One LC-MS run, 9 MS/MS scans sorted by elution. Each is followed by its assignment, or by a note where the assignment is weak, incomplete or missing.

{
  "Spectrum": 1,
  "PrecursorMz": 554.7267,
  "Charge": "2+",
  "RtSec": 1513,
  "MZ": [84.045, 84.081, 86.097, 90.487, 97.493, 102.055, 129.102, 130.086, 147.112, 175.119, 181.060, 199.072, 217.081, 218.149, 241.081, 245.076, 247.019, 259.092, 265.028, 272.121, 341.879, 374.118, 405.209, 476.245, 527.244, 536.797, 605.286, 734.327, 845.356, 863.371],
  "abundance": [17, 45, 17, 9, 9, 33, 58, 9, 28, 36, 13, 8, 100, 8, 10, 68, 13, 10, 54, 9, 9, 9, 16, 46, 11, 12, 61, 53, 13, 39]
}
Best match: DEEEEATER at M+1, probability 99%
Ion assignments: 84.045: imm(E-H2O); 102.055: imm(E); 175.119: y1; 217.081: a2; 241.081: internal EE-H2O; 245.076: b2; 259.092: internal EE; 374.118: b3; 405.209: y3; 476.245: y4; 605.286: y5; 734.327: y6; 845.356: y7-H2O; 863.371: y7

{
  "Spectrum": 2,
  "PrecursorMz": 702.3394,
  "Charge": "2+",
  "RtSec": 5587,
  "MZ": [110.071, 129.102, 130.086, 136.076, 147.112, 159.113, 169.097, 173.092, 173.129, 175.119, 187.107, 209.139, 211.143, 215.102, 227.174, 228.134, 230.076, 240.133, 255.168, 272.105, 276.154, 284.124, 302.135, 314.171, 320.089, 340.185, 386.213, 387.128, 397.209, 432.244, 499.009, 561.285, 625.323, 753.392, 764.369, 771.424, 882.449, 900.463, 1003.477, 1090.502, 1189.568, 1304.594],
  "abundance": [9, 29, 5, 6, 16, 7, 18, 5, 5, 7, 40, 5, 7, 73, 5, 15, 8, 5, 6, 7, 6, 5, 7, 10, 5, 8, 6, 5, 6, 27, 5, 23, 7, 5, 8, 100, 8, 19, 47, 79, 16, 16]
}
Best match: VDVSCEPLEGVEK, probability 99%
Ion assignments: 129.102: y1-H2O; 130.086: y1-NH3; 147.112: y1; 187.107: a2; 211.143: internal PL; 215.102: b2; 276.154: y2; 284.124: internal DVS-H2O; 302.135: internal DVS; 314.171: b3; 320.089: internal SCE; 340.185: internal EPL; 386.213: y7++; 397.209: internal PLEG; 432.244: y4; 561.285: y5; 771.424: y7; 882.449: y8-H2O; 900.463: y8; 1003.477: y9; 1090.502: y10; 1189.568: y11; 1304.594: y12

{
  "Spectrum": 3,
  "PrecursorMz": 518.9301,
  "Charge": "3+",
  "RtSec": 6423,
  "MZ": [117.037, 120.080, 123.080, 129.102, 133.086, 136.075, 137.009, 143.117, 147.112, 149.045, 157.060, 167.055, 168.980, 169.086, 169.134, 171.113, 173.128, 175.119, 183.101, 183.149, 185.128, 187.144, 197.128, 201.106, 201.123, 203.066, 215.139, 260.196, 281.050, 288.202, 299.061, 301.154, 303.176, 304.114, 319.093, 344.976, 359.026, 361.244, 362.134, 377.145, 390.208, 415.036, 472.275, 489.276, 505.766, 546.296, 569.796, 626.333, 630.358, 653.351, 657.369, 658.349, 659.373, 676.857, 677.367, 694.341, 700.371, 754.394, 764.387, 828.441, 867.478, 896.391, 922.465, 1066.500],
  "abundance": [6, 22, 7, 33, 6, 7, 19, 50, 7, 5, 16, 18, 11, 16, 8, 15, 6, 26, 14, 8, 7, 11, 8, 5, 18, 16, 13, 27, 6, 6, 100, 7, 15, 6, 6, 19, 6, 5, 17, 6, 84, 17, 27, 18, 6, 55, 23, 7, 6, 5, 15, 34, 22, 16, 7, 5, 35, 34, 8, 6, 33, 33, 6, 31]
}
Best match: SDTLQITDLGVSGAR + a sodium ion in place of a proton (+21.982 Da) (site open), probability 90%
Ion assignments: 175.119: y1; 203.066: b2; 303.176: y3; 304.114: b3; 390.208: y4; 489.276: y5; 505.766: y10++; 546.296: y6; 569.796: y11++; 626.333: y12++; 658.349: b6; 659.373: y7; 676.857: y13++; 896.391: b8; 1066.500: b10

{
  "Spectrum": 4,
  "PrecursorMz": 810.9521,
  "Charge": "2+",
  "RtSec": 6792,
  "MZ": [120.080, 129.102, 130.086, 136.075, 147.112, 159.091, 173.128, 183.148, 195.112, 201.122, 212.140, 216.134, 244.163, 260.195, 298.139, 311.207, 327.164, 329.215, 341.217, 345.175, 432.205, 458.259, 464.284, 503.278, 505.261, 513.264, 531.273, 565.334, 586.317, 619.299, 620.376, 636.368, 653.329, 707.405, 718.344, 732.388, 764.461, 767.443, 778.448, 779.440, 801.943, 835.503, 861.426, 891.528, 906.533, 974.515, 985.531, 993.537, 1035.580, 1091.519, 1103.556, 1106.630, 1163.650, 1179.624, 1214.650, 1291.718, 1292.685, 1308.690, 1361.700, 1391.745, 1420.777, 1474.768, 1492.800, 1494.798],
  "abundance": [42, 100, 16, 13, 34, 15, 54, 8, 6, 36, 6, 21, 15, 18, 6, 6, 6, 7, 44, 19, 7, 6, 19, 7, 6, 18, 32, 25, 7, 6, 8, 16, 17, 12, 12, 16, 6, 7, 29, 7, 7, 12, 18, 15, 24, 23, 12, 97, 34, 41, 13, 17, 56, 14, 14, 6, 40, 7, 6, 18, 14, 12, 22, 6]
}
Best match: KTVEGAGSIAAATGFIK, probability 99%
Ion assignments: 120.080: imm(F); 129.102: y1-H2O; 130.086: y1-NH3; 147.112: y1; 212.140: b2-H2O; 260.195: y2; 311.207: b3-H2O; 329.215: b3; 458.259: b4; 464.284: y4; 565.334: y5; 586.317: b6; 636.368: y6; 707.405: y7; 778.448: y8; 801.943: p-H2O++; 891.528: y9; 985.531: b11; 1035.580: y11; 1106.630: y12; 1163.650: y13; 1214.650: b14; 1292.685: y14; 1361.700: b15; 1391.745: y15; 1474.768: b16; 1492.800: y16

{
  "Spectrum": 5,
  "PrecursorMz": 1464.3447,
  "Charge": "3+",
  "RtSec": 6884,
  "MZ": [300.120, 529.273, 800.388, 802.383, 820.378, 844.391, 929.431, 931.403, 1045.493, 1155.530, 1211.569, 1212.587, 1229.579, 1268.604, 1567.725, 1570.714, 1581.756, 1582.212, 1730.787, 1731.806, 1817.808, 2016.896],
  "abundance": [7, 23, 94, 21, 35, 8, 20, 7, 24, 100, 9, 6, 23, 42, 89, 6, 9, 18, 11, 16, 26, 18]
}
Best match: EFQTGKEPQPSPPAQETGYSTLAQSYPSDLPEEPSSPQER at M+1, probability 80%; alternatively EFQTGKEPQPSPPAQ(deam)ETGYSTLAQSYPSDLPEEPSSPQER, probability 10%
Ion assignments (first sequence): 300.120: internal PSD; 529.273: y4; 800.388: y7; 802.383: b7-H2O; 820.378: b7; 929.431: y8; 1045.493: b9; 1155.530: y10; 1211.569: b11-H2O; 1229.579: b11; 1268.604: y11; 1567.725: y14; 1730.787: y15; 1817.808: y16; 2016.896: y18

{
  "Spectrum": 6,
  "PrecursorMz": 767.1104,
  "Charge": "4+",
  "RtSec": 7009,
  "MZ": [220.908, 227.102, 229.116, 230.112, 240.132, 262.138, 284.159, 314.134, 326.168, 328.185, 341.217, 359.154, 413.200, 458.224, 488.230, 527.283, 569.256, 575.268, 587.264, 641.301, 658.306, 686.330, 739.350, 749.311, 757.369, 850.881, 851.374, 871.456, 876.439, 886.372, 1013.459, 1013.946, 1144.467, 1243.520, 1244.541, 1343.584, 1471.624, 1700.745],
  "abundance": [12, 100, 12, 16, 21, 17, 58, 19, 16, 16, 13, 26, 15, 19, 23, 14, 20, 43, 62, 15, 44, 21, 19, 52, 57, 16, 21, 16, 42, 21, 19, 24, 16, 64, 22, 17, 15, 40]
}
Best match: VSAEAEVAPVSPEVTQEVVEEHCASPEDK, probability 99%
Ion assignments: 227.102: internal PE; 229.116: internal EV; 230.112: internal TQ; 240.132: b3-H2O; 262.138: y2; 284.159: internal PVS; 314.134: internal SPE; 326.168: internal PEV; 328.185: internal EVV; 359.154: internal TQE; 413.200: internal VSPE; 458.224: b5; 488.230: y4; 569.256: b6-H2O; 575.268: y5; 587.264: b6; 686.330: b7; 739.350: b8-H2O; 749.311: y7; 757.369: b8; 850.881: y15++; 886.372: y8; 1013.459: y18++; 1144.467: y10; 1243.520: y11; 1471.624: y13; 1700.745: y15

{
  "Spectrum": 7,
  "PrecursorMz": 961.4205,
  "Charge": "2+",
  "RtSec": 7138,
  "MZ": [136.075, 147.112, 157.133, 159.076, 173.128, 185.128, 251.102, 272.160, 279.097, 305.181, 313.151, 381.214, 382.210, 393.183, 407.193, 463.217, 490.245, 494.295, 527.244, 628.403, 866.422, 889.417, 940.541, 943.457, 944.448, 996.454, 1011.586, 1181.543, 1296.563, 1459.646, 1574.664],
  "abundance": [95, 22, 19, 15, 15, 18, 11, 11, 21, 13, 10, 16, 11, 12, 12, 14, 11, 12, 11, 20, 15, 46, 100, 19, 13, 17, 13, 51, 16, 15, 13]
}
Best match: ALYDYDGQEQ(deam)DELSFK, probability 60%; alternatively ALYDYDGQ(deam)EQDELSFK, probability 25%
Ion assignments (first sequence): 136.075: imm(Y); 147.112: y1; 157.133: a2; 185.128: b2; 251.102: internal YD-CO; 279.097: internal YD; 381.214: y3; 463.217: b4; 494.295: y4; 996.454: y8; 1181.543: y10; 1296.563: y11; 1459.646: y12; 1574.664: y13

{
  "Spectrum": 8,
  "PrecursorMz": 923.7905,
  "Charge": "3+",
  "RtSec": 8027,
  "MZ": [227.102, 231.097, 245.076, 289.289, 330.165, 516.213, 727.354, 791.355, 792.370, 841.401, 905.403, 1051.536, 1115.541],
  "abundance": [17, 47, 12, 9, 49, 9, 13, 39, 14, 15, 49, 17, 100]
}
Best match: TEVLLDQPEIWGSGQPINPSM(ox)ESPK at M+1, probability 45%; alternatively TEVLLDQPEIWGSGQPINP(ox)SMESPK at M+1, probability 5%; alternatively TEVLLDQPEIWGSGQPINPSMESP(ox)K at M+1, probability 5%
Ion assignments (first sequence): 227.102: internal PE; 231.097: b2; 330.165: b3; 727.354: y7-CH4SO; 791.355: y7; 841.401: y8-CH4SO; 905.403: y8; 1051.536: y10-CH4SO; 1115.541: y10

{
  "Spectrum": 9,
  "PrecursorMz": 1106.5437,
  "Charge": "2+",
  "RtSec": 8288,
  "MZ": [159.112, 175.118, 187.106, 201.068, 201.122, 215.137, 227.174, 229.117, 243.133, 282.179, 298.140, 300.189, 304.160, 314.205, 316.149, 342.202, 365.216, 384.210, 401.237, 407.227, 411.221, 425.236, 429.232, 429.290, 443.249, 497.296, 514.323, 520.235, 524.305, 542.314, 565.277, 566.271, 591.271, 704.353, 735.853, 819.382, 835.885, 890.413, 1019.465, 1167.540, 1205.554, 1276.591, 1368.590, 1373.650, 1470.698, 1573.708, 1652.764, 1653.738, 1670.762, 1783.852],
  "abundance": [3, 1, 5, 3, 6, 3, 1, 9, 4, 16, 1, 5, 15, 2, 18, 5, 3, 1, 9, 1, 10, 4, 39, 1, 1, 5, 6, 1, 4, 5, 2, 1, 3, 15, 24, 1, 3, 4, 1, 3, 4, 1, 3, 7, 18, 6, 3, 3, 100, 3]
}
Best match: LSVEIPCPPAVSEADLATDER, probability 99%
Ion assignments: 159.112: internal SV-CO; 175.118: y1; 187.106: internal SV; 201.068: internal PC; 201.122: b2; 215.137: internal EI-CO; 229.117: internal VE; 243.133: internal EI; 282.179: b3-H2O; 298.140: internal SVE-H2O; 300.189: b3; 304.160: y2; 316.149: internal SVE; 342.202: internal VEI; 365.216: internal PPAV; 401.237: a4; 411.221: b4-H2O; 429.232: b4; 514.323: a5; 520.235: y4; 524.305: b5-H2O; 542.314: b5; 565.277: internal PCPPAV; 591.271: y5; 704.353: y6; 735.853: y14++; 819.382: y7; 835.885: y16++; 890.413: y8; 1019.465: y9; 1205.554: y11; 1276.591: y12; 1373.650: y13; 1470.698: y14; 1573.708: y15; 1652.764: y16-H2O; 1653.738: y16-NH3; 1670.762: y16; 1783.852: y17

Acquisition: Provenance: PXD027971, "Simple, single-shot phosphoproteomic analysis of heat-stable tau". The study's record names Macaca mulatta and Rattus norvegicus. Recorded for this sample: material: dorsolateral prefrontal cortex; time: 19.5 years of age; age group: aged, low tau phosphorylation; extract: heat-stable fraction, total lysate (unenriched). Proteolytic enzyme: trypsin. For these measurements the instrument was Q Exactive.